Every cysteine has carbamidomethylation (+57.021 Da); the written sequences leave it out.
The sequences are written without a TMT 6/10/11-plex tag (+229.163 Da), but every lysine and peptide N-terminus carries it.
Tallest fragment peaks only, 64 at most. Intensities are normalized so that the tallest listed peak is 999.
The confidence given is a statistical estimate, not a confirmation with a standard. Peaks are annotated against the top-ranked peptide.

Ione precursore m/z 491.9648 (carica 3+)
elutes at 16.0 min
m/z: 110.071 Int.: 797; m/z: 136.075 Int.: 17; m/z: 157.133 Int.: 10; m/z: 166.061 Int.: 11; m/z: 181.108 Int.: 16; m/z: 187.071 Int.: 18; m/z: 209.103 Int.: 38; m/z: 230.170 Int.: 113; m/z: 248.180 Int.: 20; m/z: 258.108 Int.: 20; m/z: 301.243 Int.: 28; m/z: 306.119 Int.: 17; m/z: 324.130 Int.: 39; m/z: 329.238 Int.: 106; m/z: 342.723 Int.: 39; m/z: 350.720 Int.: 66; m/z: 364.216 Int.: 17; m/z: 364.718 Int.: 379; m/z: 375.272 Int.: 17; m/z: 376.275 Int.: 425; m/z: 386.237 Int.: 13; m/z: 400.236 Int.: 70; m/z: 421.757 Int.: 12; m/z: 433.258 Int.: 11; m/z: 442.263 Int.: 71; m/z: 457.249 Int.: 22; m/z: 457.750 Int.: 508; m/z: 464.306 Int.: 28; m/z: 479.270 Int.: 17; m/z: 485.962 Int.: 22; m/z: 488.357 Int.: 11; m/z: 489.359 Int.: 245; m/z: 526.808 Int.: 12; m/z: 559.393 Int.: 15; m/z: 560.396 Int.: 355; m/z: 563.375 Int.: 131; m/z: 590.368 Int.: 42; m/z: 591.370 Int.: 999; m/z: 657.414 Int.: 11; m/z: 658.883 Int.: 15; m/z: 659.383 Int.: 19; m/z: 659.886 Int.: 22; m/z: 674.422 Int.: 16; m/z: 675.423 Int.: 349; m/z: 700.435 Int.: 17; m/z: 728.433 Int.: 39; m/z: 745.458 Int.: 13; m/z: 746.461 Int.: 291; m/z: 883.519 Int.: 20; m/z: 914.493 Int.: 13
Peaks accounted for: 110.071 -> imm. H; 136.075 -> imm. Y; 181.108 -> internal HA-CO; 187.071 -> internal AD; 209.103 -> internal HA; 230.170 -> intact tag; 258.108 -> internal ADA; 301.243 -> a1; 324.130 -> internal HAD; 329.238 -> b1; 364.718 -> b4 2+; 376.275 -> y1; 400.236 -> b5 2+; 433.258 -> y6-H2O 2+; 442.263 -> y6 2+; 457.750 -> b6 2+; 464.306 -> a2; 485.962 -> prec-H2O 3+; 489.359 -> y2; 560.396 -> y3; 563.375 -> a3; 591.370 -> b3; 657.414 -> y4-H2O; 675.423 -> y4; 700.435 -> a4; 728.433 -> b4; 746.461 -> y5; 883.519 -> y6; 914.493 -> b6
Candidate sequences:
  VYVHADAIK - confident
Molecular formula: C63[13C]8H114N14[15N]2O17
Precursor mass error: -2.1 ppm
Bonds covered: 7 of 8
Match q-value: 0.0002
Source protein: alpha-amylase (CTHT_0020660, G0S3D9)
Protein positions: 484-492
Species: Chaetomium thermophilum
Observed mass: 1472.873 Da

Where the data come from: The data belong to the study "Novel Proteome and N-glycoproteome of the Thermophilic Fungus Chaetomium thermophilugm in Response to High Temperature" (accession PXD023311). This sample is of Thermochaetoides thermophila origin. The study asks how the thermophilic fungus Chaetomium thermophilum adapts to high temperature. Mycelia grown for 3 days at the minimum, optimum and maximum growth temperatures (30, 50 and 55 °C) were compared by TMT-labelled quantitative proteomics and HILIC-enriched N-glycoproteomics. Conditions of this sample: strain: CGMCC 3.17990; material: mycelium; medium: CCM medium; time: 3 days growth; temperature: 30, 50 and 55 °C mixed in one TMT set; fraction: 9. Peptides were generated by digestion with trypsin. Fragmentation was carried out by HCD, with Q Exactive Plus as the instrument.